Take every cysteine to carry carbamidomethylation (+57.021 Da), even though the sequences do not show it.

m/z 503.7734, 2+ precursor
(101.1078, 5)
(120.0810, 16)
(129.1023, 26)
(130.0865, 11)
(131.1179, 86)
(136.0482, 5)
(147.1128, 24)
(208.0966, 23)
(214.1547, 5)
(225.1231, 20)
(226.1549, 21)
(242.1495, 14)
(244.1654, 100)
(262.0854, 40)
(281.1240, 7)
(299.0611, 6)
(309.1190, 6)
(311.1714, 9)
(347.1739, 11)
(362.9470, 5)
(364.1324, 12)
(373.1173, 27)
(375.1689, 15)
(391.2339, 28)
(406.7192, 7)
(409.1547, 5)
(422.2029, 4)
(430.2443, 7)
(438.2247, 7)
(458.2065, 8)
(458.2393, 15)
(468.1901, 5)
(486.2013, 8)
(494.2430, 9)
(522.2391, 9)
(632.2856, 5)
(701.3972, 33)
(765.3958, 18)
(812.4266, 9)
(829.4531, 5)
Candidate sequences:
* LQGGM(ox)LFPK (prob. 0.99)
Calculated monoisotopic mass: 1005.5317 Da | Error: +0.5 ppm | Backbone bonds with an ion: 4 of 8 | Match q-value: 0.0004 | From protein: Beta-glucuronidase (Gusb, P06760) | Termini: one end was not made by the enzyme | Residues whose order the peaks leave open: L1-Q2, G3-L6
Interpreted peaks: y1+ at 147.11; y2+ at 244.17; y3+ at 391.23; y7+ at 765.40; b2+ at 242.15; y1-H2O+ at 129.10; y1-NH3+ at 130.09; y2-H2O+ at 226.15; y7-CH4SO+ at 701.40; y8-CH4SO+ at 829.45; b2-NH3+ at 225.12; b5-NH3+ at 486.20; a2+ at 214.15; internal GGM(ox) at 262.09; internal GGM(ox)L at 375.17; imm(K) at 101.11; imm(F) at 120.08

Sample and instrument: Sample source (organism): Rattus norvegicus. Recorded for this sample: method: nanoLC-MS/MS, data-dependent acquisition, label-free. Peptides were generated by digestion with trypsin.